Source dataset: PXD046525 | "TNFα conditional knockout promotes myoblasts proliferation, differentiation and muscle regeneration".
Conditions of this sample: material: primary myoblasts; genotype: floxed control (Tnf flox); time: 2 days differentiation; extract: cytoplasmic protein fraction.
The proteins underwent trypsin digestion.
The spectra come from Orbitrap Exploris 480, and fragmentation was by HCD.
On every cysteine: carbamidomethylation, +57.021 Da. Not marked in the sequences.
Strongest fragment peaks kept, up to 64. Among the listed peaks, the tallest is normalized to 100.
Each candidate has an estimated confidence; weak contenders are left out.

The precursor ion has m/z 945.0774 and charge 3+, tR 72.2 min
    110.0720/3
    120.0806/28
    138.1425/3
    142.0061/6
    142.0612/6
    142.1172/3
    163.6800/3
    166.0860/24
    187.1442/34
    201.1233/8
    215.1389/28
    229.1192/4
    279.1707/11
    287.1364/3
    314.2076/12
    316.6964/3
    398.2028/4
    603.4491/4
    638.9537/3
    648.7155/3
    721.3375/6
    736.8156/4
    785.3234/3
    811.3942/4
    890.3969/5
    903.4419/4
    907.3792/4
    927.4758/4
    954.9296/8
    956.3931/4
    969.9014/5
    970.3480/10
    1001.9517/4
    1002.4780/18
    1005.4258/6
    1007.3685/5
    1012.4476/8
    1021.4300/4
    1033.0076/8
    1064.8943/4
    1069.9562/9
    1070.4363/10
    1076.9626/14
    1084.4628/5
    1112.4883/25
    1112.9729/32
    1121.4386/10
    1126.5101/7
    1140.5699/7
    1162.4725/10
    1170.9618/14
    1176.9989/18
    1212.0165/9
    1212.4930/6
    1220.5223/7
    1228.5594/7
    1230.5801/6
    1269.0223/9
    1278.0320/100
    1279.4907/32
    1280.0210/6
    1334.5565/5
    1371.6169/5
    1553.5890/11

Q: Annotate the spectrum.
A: imm. H = 110.0720, imm. F = 120.0806, y1 = 166.0860, a2 = 187.1442, internal-LD-CO = 201.1233, b2 = 215.1389, internal-LD = 229.1192, y2 = 279.1707, b3 = 314.2076, b12²⁺ = 736.8156, b15²⁺ = 890.3969, y8-H2O = 907.3792, b16²⁺ = 954.9296, b8 = 1002.4780, b17²⁺ = 1012.4476, b18²⁺ = 1076.9626, b19²⁺ = 1112.4883, b20²⁺ = 1176.9989, b21²⁺ = 1220.5223, b10 = 1228.5594, b22-H2O²⁺ = 1269.0223, b22²⁺ = 1278.0320, b23²⁺ = 1334.5565

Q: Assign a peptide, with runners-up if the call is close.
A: TLVLDCHYPEDEIGHEDEAESDIF
Posterior probability: 0.99

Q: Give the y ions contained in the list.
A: y1 and y2.